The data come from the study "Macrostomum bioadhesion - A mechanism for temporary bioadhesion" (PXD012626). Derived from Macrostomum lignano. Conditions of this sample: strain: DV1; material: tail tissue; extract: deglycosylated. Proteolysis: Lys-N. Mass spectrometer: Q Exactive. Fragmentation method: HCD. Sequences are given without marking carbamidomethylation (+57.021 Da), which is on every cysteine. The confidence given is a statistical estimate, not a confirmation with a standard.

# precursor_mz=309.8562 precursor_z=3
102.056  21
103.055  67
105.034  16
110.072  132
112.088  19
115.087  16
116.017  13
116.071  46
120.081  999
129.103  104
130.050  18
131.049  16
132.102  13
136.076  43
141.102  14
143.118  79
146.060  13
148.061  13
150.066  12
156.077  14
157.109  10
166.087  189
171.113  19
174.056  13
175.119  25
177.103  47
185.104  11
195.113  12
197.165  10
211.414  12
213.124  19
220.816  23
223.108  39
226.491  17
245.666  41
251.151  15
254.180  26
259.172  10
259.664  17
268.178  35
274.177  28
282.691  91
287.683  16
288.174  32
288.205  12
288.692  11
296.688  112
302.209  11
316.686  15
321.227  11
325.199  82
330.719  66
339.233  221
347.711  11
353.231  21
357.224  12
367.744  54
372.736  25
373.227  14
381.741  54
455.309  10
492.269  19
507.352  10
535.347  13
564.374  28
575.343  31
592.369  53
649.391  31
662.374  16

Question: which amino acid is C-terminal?
F, that is, phenylalanine.

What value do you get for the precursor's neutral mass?
Neutral mass = 3 × (m/z − 1.00728) = 926.547 Da.

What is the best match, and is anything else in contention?
#1 KRIHGIGF (secure, 99%)

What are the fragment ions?
110.072 imm H, 112.088 imm R-NH3, 120.081 imm F, 143.118 int. GI-CO, 166.087 y1, 171.113 int. GI, 223.108 y2, 251.151 int. IH, 259.172 b4-H2O²⁺, 259.664 b4-NH3²⁺, 268.178 b4²⁺, 287.683 b5-H2O²⁺, 288.174 b5-NH3²⁺, 296.688 b5²⁺, 353.231 b6²⁺, 372.736 b7-H2O²⁺, 373.227 b7-NH3²⁺, 381.741 b7²⁺, 507.352 a4, 535.347 b4, 564.374 a5, 575.343 b5-NH3, 592.369 b5

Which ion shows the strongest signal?
The peak at m/z 120.081 comes from imm F, that is, the immonium ion of phenylalanine.

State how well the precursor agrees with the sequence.
Using the theoretical m/z of 309.8556, one obtains an error of +1.9 ppm.

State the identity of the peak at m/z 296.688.
The ion observed at m/z 296.688 is b5²⁺. It represents the first 5 residues (KRIHG), charge 2+.

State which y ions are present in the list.
y1 and y2.